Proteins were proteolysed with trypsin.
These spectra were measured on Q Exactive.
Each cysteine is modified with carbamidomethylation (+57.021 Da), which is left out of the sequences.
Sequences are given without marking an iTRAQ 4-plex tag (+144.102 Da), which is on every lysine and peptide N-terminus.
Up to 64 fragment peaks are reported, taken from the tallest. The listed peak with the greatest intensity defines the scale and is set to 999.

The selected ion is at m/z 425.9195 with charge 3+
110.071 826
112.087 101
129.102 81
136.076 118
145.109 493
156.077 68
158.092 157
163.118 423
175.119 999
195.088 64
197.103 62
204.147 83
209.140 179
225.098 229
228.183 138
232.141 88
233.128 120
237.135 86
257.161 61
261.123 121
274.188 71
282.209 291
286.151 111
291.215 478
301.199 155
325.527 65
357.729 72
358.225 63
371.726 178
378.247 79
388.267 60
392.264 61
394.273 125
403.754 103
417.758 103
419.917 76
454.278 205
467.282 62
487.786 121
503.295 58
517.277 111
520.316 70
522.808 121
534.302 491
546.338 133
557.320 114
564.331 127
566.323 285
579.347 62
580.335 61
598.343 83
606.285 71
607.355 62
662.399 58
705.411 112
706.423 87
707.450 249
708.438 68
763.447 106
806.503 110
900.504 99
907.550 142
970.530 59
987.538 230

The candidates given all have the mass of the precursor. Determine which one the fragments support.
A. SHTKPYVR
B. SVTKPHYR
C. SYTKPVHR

A, i.e. SHTKPYVR.

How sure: 0.99
Matched peaks: 110.07 (H immonium), 112.09 (R-NH3 immonium), 136.08 (Y immonium), 145.11 (whole tag), 158.09 (y1-NH3), 175.12 (y1), 204.15 (a1), 232.14 (b1), 257.16 (y2-NH3), 274.19 (y2), 371.73 (b4²⁺), 403.75 (y5²⁺), 419.92 (parent-H2O³⁺), 454.28 (y6²⁺), 517.28 (y4-NH3), 522.81 (y7²⁺), 534.30 (y4), 806.50 (y5), 907.55 (y6)